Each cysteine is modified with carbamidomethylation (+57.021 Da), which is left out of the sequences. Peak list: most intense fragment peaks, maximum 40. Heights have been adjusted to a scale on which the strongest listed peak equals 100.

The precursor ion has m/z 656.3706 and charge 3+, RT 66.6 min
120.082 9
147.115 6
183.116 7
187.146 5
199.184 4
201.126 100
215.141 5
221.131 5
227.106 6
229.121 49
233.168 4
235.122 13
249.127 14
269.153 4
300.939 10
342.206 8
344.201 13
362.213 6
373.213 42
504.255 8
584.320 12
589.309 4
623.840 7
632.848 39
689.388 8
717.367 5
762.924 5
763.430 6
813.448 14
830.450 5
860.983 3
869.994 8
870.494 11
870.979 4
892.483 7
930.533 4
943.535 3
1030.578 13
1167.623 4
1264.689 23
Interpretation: DLLTFLPHSLLNVMPEK
Certainty: very high, 99%
Formula: C91H147N21O25S
Calculated monoisotopic mass: 1966.0598 Da
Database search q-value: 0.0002
Order not fixed by the main ion series: D1-L2, N12-V13, P15-E16
Identified fragments: a2 (201.13) | b2 (229.12) | y3 (373.21) | y11 2+ (632.85) | y11 (1264.69) | y14 2+ (813.45) | int TF (249.13) | int LTF-H2O (344.20) | y9 (1030.58) | int PH (235.12) | y10 2+ (584.32) | y15 2+ M+1 (870.49) | imm. F (120.08) | y15 2+ (869.99) | y12 2+ (689.39) | b3 (342.21) | y4 (504.26) | y11-H2O 2+ (623.84) | int LTF (362.21) | int PE (227.11) | y1 (147.12) | y13 2+ M+1 (763.43) | int TF-CO (221.13) | int LT (215.14) | y6 (717.37) | int LT-CO (187.15) | y13 2+ (762.92) | y7 (830.45) | y10 (1167.62) | y15-H2O 2+ (860.98) | y8 (943.54)

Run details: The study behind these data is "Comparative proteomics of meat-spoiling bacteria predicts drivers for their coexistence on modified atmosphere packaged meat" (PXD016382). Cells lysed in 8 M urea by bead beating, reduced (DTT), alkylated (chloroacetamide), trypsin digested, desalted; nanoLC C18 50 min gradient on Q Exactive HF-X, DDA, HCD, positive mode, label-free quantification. Conditions of this sample: material: bacterial cells; medium: meat simulation medium; time: exponential growth phase. Enzyme: trypsin. Measured on Q Exactive HF-X (HCD).